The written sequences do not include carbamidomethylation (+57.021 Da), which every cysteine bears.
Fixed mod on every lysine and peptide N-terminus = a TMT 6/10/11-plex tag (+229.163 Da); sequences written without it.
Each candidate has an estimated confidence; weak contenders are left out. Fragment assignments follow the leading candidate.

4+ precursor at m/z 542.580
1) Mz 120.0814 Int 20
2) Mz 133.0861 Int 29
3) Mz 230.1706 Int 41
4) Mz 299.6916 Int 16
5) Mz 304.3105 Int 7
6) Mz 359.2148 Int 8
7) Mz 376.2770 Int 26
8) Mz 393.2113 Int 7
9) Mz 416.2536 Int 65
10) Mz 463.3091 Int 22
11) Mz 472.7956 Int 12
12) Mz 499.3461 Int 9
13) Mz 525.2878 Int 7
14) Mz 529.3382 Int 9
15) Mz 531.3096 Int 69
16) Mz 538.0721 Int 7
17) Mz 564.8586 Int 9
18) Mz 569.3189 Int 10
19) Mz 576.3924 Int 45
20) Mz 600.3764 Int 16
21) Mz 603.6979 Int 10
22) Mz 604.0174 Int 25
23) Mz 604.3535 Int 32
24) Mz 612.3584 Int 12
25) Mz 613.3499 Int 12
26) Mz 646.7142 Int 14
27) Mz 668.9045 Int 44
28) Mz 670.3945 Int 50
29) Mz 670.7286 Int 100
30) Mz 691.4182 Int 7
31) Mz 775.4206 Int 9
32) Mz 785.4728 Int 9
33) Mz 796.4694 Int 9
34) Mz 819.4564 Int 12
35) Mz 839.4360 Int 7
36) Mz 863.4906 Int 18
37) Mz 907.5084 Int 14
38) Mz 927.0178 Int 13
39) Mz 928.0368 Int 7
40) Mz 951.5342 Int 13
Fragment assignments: {"376.28": "y1", "463.31": "y2", "576.39": "y3", "612.36": "y10²⁺", "668.90": "y11²⁺", "603.70": "y13³⁺", "359.21": "b1", "416.25": "b3²⁺", "472.80": "b4²⁺", "529.34": "b5²⁺", "564.86": "b6²⁺", "600.38": "b7²⁺", "796.47": "b11²⁺", "951.53": "y7-NH3", "538.07": "precursor-H2O⁴⁺", "230.17": "whole tag"}
Potential peptides:
* EKDILAAIAADLSK, carrying a sodium ion in place of a proton (+21.982 Da) at an undetermined site (strong)
Neutral mass: 2166.291 Da

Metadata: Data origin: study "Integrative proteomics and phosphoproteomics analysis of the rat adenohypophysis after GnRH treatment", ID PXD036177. Organism: Rattus norvegicus. Conditions of this sample: material: adenohypophysis; multiplexed conditions: negative control and GnRH (gonadorelin) treated. enzyme=trypsin. The spectra come from Q Exactive HF, and fragmentation was by HCD.